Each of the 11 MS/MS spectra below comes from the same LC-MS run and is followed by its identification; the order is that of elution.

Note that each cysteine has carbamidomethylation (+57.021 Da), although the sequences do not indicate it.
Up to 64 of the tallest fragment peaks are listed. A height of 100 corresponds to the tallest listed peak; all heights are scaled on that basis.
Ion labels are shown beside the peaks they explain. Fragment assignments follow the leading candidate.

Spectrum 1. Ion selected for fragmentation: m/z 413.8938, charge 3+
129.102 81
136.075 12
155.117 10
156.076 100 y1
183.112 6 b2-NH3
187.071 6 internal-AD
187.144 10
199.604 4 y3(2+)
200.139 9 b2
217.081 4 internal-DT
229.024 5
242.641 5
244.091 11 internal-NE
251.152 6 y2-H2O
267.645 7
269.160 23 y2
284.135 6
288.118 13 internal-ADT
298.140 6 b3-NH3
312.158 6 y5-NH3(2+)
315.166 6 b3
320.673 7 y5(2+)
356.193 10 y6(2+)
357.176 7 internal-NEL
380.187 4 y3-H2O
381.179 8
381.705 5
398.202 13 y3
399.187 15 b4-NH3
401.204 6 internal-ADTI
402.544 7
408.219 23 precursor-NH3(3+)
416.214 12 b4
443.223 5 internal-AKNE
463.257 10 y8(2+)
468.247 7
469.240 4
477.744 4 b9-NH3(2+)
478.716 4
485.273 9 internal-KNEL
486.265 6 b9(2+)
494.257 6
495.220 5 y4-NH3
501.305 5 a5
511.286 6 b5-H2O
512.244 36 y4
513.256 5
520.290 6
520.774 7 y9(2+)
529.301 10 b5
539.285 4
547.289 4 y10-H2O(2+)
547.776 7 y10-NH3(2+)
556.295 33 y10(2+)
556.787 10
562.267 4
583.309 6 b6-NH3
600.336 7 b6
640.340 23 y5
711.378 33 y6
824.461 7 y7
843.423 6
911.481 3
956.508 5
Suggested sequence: KADTIAKNELH (99%)
Precursor error: -1.9 ppm

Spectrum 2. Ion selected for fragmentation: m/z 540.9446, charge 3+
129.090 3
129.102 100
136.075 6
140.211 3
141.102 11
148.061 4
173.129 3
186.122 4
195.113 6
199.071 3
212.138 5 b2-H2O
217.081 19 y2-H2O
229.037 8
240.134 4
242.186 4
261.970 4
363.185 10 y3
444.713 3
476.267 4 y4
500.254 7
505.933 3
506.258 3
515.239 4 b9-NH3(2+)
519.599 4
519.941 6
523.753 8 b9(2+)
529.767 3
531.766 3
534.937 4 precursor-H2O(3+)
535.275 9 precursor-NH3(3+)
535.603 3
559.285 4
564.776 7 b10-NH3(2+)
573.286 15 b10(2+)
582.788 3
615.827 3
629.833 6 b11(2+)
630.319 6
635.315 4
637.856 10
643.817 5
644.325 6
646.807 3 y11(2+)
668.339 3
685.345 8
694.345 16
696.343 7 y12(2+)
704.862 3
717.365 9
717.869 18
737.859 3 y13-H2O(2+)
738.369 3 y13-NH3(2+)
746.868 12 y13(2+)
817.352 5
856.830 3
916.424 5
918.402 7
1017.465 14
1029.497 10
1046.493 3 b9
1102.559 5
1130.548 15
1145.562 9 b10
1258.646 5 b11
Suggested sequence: KTVEMRDGEVIKES (90%)
Precursor error: -4.3 ppm

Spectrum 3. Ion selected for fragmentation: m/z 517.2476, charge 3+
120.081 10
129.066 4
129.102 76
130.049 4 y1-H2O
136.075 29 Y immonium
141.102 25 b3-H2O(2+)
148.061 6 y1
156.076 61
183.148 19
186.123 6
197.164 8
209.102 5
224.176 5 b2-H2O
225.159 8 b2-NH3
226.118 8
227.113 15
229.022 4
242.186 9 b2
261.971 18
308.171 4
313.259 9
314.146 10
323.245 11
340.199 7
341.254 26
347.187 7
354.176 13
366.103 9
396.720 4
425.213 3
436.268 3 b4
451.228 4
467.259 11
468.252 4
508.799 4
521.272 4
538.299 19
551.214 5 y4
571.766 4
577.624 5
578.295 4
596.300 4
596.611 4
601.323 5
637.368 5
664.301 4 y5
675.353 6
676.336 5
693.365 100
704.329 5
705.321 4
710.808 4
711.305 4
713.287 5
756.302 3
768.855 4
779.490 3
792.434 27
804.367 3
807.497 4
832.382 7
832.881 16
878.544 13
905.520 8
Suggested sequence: KLGHYTDAIKDCE (90%)
Precursor error: -2.1 ppm
Apparently also in the isolation window: KLVPQQLAH (2+), giving 156.076 y1 | 227.113 y2 | 340.199 y3 | 341.254 b3 | 693.365 y6 | 792.434 y7 | 878.544 b8 | 905.520 y8

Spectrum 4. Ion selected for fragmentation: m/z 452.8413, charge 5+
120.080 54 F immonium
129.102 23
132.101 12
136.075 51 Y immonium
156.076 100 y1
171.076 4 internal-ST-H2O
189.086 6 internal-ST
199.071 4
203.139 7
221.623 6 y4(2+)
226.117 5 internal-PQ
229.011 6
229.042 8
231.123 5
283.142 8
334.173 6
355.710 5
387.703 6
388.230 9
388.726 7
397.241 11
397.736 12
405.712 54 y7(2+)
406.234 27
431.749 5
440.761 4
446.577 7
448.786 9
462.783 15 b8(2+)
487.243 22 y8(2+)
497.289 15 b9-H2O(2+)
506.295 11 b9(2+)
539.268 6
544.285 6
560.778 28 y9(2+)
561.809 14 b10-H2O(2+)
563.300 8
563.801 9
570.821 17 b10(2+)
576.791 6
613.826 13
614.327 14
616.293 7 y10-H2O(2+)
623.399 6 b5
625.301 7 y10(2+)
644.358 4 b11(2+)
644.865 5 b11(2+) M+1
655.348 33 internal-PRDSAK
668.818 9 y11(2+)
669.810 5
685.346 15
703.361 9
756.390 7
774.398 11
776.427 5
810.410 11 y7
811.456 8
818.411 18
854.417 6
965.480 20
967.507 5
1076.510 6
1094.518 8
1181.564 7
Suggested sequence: KRIPQSTLSEFYPRDSAKH (90%)
Precursor error: -2.6 ppm

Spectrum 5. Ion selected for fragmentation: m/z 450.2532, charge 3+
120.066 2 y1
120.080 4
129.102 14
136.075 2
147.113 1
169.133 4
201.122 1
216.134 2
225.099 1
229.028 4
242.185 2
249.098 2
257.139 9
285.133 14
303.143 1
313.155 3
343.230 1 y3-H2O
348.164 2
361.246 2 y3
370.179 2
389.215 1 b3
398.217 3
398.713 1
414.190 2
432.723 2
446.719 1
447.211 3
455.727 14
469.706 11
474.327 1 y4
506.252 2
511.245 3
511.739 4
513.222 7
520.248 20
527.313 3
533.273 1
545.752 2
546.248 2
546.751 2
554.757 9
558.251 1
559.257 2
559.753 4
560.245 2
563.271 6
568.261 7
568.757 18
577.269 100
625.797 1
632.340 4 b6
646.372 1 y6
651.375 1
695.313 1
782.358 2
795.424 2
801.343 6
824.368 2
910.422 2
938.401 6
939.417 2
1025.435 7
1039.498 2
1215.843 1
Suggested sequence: KM(ox)LVSGAGDIKLT (90%)
Precursor error: -4.0 ppm

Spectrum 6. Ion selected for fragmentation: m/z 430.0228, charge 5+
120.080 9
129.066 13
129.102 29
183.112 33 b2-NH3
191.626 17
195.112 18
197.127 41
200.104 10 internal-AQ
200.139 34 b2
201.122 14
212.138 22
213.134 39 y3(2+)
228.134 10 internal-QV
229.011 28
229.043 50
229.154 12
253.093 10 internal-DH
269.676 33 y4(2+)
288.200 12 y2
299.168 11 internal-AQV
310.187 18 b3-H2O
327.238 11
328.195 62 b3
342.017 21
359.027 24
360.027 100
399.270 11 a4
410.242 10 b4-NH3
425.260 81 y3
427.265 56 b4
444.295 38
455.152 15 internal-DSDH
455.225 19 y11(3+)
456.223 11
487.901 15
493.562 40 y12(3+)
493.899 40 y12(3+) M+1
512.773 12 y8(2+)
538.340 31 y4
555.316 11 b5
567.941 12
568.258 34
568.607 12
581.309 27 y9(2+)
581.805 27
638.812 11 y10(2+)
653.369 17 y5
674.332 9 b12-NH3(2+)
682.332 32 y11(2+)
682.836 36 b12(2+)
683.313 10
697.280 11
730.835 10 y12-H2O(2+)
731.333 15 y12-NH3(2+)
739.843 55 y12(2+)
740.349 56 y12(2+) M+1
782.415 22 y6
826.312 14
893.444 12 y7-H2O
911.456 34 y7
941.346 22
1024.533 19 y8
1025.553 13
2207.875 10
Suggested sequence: KAQVQLDSDHLEEDIHRL (99%)
Precursor error: -1.8 ppm

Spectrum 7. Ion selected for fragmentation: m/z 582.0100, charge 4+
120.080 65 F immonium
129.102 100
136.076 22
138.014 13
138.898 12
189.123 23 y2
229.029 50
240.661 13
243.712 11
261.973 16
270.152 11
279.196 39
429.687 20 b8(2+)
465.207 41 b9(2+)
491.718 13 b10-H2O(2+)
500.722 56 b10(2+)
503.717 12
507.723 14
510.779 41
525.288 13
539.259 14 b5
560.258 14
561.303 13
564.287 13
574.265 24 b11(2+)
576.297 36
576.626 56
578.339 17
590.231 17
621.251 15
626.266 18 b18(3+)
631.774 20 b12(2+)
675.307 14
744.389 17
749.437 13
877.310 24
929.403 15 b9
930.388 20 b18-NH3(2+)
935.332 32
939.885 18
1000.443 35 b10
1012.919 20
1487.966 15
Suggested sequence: KSGEHDFGAAFDGDGDRNM(ox)ILG (90%)
Precursor error: -0.8 ppm

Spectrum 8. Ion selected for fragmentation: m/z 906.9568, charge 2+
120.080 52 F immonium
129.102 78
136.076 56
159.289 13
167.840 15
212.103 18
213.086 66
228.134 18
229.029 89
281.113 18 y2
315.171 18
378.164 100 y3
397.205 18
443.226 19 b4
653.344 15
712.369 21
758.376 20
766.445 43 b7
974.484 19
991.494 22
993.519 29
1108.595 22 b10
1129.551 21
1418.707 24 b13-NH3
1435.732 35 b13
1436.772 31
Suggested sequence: KNAEPLINLDVNNPDF (90%)
Precursor error: -3.5 ppm

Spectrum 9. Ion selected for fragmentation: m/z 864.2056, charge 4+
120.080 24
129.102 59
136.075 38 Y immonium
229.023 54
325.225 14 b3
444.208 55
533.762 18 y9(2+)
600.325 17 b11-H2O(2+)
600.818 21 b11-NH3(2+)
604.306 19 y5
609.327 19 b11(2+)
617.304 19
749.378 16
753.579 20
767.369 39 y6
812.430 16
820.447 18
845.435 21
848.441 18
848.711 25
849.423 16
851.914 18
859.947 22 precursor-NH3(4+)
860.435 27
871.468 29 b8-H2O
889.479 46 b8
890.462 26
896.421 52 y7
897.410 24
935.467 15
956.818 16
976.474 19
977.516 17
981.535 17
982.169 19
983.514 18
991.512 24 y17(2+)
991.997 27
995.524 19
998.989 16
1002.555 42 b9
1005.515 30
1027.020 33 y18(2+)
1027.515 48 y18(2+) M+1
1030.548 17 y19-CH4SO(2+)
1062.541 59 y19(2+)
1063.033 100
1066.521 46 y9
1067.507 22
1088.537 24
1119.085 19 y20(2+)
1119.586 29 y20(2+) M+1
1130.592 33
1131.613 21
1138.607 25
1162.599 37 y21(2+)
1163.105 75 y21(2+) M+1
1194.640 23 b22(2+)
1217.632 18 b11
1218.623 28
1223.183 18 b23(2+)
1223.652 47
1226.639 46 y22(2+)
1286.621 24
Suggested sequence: KPVVYSNTIQSLAAIVRAM(ox)DTLGIEYGDKER (90%)
Precursor error: -1.2 ppm

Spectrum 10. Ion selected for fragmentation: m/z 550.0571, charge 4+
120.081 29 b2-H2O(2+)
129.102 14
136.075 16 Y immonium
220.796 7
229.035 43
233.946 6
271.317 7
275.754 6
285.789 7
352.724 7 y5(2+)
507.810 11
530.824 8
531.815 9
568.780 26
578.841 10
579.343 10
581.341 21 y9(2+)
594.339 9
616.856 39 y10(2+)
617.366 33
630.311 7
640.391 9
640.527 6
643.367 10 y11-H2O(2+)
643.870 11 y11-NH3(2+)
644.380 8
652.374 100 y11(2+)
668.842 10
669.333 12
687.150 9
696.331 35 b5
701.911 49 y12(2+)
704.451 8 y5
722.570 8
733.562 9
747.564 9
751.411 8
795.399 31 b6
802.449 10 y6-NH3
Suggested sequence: KQEYFVVAATLQDIIRRF (90%)
Precursor error: -2.8 ppm

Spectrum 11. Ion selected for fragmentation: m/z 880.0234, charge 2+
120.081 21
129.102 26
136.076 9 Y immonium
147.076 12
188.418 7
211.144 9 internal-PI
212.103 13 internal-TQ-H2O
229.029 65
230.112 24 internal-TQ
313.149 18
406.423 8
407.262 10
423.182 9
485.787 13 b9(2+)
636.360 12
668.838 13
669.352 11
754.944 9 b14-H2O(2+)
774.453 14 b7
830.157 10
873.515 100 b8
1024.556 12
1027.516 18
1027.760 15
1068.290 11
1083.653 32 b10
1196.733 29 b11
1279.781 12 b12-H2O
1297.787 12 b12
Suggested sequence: KGALQYLVPILTQTLT (90%)
Precursor error: +1.8 ppm

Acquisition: The sample analysed here came from Homo sapiens. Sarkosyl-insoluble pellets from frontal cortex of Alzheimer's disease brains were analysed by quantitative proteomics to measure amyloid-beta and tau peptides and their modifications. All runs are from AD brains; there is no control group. The digest was prepared with Lys-N. Precursors were fragmented using HCD; instrument: Orbitrap Eclipse.